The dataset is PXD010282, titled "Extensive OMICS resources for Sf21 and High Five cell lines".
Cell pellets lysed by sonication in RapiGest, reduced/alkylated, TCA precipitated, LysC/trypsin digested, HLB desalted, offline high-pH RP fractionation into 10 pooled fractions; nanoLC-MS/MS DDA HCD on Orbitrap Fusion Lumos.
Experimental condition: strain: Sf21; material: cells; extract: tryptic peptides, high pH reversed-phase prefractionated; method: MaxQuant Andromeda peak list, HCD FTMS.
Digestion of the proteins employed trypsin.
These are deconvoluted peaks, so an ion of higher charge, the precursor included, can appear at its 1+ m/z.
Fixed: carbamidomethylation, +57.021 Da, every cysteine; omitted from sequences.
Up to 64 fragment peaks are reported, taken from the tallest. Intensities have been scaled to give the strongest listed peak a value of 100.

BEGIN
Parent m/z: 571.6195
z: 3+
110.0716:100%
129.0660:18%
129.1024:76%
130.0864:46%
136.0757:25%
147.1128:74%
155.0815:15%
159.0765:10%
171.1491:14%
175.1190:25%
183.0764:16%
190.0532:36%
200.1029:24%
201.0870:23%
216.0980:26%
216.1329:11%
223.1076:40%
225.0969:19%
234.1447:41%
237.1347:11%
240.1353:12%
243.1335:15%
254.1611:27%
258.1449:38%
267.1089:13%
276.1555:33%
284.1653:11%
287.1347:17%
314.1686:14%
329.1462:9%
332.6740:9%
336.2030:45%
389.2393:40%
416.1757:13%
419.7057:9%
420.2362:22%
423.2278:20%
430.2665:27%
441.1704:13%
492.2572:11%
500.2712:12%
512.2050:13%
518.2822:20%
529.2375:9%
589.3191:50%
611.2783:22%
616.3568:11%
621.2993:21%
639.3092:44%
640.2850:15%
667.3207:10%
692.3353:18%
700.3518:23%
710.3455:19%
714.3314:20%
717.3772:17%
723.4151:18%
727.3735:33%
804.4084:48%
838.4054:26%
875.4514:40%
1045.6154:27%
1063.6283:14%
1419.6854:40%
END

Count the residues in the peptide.
Its length is 16 residues.

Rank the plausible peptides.
VVHSSEAQASQAELEK (0.99)

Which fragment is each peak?
y1 at 147.1128, y2 at 276.1555, y3 at 389.2393, y4 at 518.2822, y5 at 589.3191, y6 at 717.3772, y7 at 804.4084, y8 at 875.4514, b3 at 336.2030, b6 at 639.3092, b7 at 710.3455, b8 at 838.4054, b8²⁺ at 419.7057, y1-H2O at 129.1024, y1-NH3 at 130.0864, y2-H2O at 258.1449, y4-H2O at 500.2712, y6-NH3 at 700.3518, b5-H2O at 492.2572, b6-H2O at 621.2993, b7-H2O at 692.3353, b14-H2O at 1419.6854, a2 at 171.1491, internal-AS at 159.0765, internal-EA-H2O at 183.0764, internal-AQ at 200.1029, internal-EA at 201.0870, internal-SQ at 216.0980, internal-HS at 225.0969, internal-VH at 237.1347, internal-EL at 243.1335, internal-QAS at 287.1347, internal-AEL at 314.1686, internal-EAQ at 329.1462, internal-SEAQ at 416.1757, internal-HSSE at 441.1704, imm H at 110.0716

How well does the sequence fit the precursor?
Calculated m/z 571.6198 implies an error of -0.6 ppm.

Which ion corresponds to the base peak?
The peak at m/z 110.0716 comes from imm H, that is, the immonium ion of histidine.